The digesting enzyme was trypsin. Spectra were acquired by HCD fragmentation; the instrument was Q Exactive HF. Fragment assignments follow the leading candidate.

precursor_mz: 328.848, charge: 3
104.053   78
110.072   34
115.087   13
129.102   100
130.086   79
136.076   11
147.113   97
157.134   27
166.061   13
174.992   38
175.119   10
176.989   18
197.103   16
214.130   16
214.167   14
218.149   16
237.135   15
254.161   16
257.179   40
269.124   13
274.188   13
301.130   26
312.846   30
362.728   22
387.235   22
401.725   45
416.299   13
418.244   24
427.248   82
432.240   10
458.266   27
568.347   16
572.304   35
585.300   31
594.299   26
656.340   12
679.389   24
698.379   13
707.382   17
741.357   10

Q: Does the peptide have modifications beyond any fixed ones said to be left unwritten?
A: No.

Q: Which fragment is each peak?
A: 104.053 immonium M, 129.102 y1-H2O+, 130.086 y1-NH3+, 147.113 y1+, 362.728 y7++, 418.244 y8-H2O++, 427.248 y8++, 568.347 y6+

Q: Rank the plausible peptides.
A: MERPGPGIK
Estimated probability: 0.99
Other possibilities: -

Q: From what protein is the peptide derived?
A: Inositol-3-phosphate synthase 1 (Isyna1, Q9JHU9), residues 508 to 516.